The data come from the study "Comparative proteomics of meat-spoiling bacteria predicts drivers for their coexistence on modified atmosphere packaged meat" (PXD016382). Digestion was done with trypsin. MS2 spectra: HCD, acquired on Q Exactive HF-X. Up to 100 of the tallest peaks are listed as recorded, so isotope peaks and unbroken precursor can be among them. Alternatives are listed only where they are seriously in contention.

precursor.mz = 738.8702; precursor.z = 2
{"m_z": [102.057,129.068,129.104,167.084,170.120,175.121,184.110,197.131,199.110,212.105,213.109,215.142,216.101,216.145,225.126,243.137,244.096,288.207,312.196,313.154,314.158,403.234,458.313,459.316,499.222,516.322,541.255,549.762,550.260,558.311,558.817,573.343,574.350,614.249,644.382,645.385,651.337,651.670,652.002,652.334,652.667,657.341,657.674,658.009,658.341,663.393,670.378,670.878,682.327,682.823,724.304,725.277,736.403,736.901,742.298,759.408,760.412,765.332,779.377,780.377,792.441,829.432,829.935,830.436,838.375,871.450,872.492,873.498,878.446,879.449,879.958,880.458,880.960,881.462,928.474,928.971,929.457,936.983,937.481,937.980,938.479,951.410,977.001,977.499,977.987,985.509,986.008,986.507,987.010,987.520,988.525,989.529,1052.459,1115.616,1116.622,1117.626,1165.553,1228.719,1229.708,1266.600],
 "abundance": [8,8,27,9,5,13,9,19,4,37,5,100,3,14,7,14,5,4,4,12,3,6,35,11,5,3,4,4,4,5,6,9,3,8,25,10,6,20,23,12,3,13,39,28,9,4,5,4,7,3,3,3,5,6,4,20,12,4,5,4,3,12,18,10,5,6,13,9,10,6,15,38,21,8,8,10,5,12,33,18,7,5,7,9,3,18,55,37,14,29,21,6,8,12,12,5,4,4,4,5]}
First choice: IPTLTWQESMDR (probable, 90%)
Modified residues: none | Theoretical neutral mass: 1475.7079 Da | Explained intensity: 5% | Backbone bonds with an ion: 7 of 11 | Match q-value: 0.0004
Matched peaks:
  102.057 immonium E
  175.121 y1
  312.196 b3
  682.327 y11 2+
  682.823 y11 2+ iso1
  765.332 y6
  951.410 y7
  1052.459 y8
  1165.553 y9
  1266.600 y10
Probable co-eluting peptide: EIPNTGEDQLKDLDADGIIR (3+, m/z 738.05): b2 243.137, y2 288.207, y4 458.313, y5 573.343, y6 644.382, y7 759.408, y8 872.492, y9 987.520, y10 1115.616